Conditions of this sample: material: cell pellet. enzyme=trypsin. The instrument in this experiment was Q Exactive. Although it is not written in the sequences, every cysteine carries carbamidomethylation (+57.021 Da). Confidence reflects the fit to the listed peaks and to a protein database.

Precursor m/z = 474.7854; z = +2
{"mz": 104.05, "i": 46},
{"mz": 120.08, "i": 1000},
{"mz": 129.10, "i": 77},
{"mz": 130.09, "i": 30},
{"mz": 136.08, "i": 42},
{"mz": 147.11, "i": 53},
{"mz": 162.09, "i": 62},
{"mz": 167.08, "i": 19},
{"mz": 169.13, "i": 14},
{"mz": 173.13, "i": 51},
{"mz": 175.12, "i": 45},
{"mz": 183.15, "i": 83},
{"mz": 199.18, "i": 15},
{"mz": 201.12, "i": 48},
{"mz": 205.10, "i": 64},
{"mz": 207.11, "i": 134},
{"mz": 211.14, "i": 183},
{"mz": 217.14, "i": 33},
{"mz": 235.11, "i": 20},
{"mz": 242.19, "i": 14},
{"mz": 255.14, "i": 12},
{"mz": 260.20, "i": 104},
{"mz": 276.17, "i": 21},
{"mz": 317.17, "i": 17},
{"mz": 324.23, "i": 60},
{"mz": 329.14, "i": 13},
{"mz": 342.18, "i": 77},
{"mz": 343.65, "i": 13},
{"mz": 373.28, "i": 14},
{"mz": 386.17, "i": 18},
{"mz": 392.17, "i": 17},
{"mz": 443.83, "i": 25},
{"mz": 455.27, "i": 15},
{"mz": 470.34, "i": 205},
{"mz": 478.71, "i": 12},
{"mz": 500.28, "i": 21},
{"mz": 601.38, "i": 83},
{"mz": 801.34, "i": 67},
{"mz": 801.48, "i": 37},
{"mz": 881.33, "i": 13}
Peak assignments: 147.11 -> y1 +K | 260.20 -> y2 +L | 373.28 -> y3 +L | 470.34 -> y4 +P | 601.38 -> y5 +M | 801.48 -> y7 +SI | 235.11 -> b2 +FS | 129.10 -> y1-H2O | 130.09 -> y1-NH3 | 242.19 -> y2-H2O | 207.11 -> a2 | 173.13 -> internal SI-CO | 183.15 -> internal PL-CO | 201.12 -> internal SI | 211.14 -> internal PL | 324.23 -> internal PLL | 342.18 -> internal IMP | 455.27 -> internal IMPL | 104.05 -> Imm-M | 120.08 -> Imm-F
Best candidate: FSIMPLLK, 99%
PTMs: none
Chemical formula: C46H77N9O10S
Monoisotopic mass: 947.5514 Da
Precursor error: +5.1 ppm
Share of listed intensity explained: 81%
Bond coverage: 7 of 7
Neutral mass: 947.556 Da
Residues whose order the peaks leave open: none